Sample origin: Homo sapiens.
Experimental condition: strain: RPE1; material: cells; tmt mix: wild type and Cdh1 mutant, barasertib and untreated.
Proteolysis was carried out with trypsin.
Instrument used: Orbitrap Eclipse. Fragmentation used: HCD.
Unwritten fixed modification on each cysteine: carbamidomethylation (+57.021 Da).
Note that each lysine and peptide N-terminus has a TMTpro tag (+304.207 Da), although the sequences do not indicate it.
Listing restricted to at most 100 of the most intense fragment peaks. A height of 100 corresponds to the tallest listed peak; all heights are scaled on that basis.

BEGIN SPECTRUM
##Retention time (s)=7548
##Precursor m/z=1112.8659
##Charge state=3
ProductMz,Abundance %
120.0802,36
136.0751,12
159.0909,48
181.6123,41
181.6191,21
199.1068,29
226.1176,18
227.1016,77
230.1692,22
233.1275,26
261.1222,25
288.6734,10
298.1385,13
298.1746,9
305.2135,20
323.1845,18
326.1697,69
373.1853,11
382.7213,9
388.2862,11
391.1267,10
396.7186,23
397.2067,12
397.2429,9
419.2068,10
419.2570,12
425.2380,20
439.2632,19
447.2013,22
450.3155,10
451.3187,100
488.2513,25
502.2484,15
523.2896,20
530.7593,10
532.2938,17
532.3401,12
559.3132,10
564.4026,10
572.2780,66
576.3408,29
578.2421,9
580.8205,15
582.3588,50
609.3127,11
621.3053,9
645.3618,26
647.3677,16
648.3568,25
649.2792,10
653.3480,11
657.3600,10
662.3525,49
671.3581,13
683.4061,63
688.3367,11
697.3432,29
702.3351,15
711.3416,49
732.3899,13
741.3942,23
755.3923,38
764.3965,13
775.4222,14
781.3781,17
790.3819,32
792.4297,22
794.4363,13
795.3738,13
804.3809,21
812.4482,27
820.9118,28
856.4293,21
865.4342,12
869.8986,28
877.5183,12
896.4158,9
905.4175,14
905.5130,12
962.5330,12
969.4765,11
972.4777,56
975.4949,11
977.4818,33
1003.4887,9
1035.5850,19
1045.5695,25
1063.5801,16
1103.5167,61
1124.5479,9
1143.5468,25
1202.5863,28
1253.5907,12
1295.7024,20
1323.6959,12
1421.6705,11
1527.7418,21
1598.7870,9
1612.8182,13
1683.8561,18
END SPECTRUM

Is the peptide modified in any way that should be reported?
Yes. To be listed: phosphorylation on S3.

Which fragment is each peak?
451.3187 [y1], 227.1016 [int PE], 326.1697 [int PEV], 572.2780 [b7-H2O²⁺], 683.4061 [y3], 1103.5167 [y6], 972.4777 [y5], 582.3588 [y2], 662.3525 [b9-H3PO4²⁺], 711.3416 [b9²⁺], 159.0909 [W immonium], 755.3923 [b10-H3PO4²⁺], 120.0802 [F immonium], 576.3408 [b2], 199.1068 [int TP], 869.8986 [b11²⁺], 1202.5863 [y7], 820.9118 [b11-H3PO4²⁺], 812.4482 [y4], 645.3618 [b3-H3PO4], 233.1275 [int PY-CO], 261.1222 [int PY], 1143.5468 [b7-H2O], 396.7186 [b4-H3PO4²⁺], 792.4297 [b4-H3PO4], 447.2013 [int PYW], 856.4293 [b12-H3PO4²⁺], 1527.7418 [y10], 804.3809 [b10²⁺], 425.2380 [int PEVV], 305.2135 [whole tag], 323.1845 [b3-H3PO4²⁺], 532.2938 [b7-H3PO4²⁺], 1063.5801 [b7-H3PO4], 580.8205 [b8-H3PO4²⁺], 502.2484 [b5²⁺], 702.3351 [b9-H2O²⁺], 905.4175 [b12²⁺], 298.1385 [int APE], 794.4363 [y4-H2O], 795.3738 [b10-H2O²⁺], 136.0751 [Y immonium], 397.2067 [int APEV], 905.5130 [b5-H3PO4], 962.5330 [b6-H3PO4], 1323.6959 [b9-H3PO4], 1421.6705 [b9], 975.4949 [a5], 969.4765 [b14-H3PO4²⁺], 559.3132 [b2-NH3], 530.7593 [b6²⁺], 649.2792 [int PYWMA], 391.1267 [int CET], 288.6734 [b2²⁺], 896.4158 [b12-H2O²⁺], 578.2421 [int PYWM], 1003.4887 [b5], 1598.7870 [y11]

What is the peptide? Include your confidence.
#1 RDS[Phospho]FIGTPYWMAPEVVMCETMK	near certain

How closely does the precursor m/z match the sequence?
The m/z should be 1112.8656 in theory, so the error is +0.3 ppm.

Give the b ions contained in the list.
b2, b5, b6, b9, b10, b11 and b12.

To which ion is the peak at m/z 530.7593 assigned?
At m/z 530.7593: b6²⁺, corresponding to the first 6 residues (RDSFIG), charge 2+.

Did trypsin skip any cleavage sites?
1, namely after R1.